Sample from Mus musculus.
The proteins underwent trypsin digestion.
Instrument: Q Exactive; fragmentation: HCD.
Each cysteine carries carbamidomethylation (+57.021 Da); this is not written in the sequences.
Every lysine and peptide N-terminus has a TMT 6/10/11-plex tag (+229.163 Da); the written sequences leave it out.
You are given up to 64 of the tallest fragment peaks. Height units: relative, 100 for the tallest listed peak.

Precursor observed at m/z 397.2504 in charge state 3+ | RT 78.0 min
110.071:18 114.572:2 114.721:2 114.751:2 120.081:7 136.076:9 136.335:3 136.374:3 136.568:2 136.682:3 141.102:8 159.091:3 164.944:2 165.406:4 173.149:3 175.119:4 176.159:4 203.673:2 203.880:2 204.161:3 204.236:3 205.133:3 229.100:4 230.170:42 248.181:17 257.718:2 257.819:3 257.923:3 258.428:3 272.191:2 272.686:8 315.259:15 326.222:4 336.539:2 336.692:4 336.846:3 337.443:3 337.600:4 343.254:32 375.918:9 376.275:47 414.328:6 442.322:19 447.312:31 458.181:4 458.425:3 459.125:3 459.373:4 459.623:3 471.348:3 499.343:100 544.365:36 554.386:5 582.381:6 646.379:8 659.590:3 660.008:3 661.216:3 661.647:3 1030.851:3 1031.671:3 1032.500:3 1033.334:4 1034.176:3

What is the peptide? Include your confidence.
LVGM(+15.99)PAK
Reliability: 99%

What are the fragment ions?
230.17 cleaved tag | 272.69 y3²⁺ | 315.26 a1 | 343.25 b1 | 375.92 parent-CH4SO³⁺ | 376.28 y1 | 414.33 a2 | 442.32 b2 | 447.31 y2 | 471.35 a3 | 499.34 b3 | 544.37 y3 | 582.38 b4-CH4SO | 646.38 b4

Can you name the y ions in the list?
y1, y2 and y3.